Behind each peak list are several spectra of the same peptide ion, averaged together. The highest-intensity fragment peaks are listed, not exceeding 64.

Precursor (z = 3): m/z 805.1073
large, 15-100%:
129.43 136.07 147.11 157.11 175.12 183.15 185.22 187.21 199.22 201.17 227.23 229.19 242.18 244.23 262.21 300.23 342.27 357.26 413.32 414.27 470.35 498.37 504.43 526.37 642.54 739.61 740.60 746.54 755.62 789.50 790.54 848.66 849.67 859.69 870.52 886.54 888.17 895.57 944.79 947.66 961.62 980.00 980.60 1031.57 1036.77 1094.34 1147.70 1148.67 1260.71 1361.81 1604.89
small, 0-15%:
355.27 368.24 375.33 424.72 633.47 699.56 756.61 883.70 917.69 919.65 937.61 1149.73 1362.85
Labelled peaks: y1 (147.11) | a2 (199.22) | b2 (227.23) | y2-H2O (244.23) | y2 (262.21) | b3 (342.27) | y3-H2O (357.26) | y3 (375.33) | a5 (498.37) | y4 (504.43) | b5 (526.37) | y5 (633.47) | y6 (746.54) | y15^2 (859.69) | y16^2 (888.17) | a9 (895.57) | y17^2 (944.79) | y8 (961.62) | y18^2 (980.00) | y19^2 (1036.77) | y20^2 (1094.34) | y10 (1147.70) | y10+i (1148.67) | y11 (1260.71) | y12 (1361.81) | y12+i (1362.85) | y14 (1604.89)
First choice: LIDLAIGINETLGESKLEEIDK (high)
Calculated mass: 2412.2999 Da

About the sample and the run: Sample organism: Zea mays. Fragmentation = HCD. Fragments were measured at unit resolution, so match them within 0.5 m/z.